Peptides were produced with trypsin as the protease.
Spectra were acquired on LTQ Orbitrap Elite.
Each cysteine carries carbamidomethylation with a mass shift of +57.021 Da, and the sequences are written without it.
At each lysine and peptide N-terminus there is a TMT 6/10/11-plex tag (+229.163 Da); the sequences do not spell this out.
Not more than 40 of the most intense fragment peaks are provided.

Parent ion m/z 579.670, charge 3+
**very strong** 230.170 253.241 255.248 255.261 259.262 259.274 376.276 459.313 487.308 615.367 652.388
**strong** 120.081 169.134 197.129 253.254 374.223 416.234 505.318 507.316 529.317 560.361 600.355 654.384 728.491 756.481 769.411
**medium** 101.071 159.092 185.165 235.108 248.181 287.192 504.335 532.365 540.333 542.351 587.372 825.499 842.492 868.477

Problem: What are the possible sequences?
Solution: GSIQLNSGVFEK 99%

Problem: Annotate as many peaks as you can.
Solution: 101.07 (imm. Q), 120.08 (imm. F), 230.17 (cleaved tag), 287.19 (b1), 374.22 (b2), 376.28 (y1), 459.31 (a3), 487.31 (b3), 505.32 (y2), 587.37 (a4), 615.37 (b4), 652.39 (y3), 842.49 (b6)

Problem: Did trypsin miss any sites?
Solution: Zero.

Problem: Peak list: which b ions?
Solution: b1, b2, b3, b4 and b6.

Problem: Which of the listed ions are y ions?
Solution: y1, y2 and y3.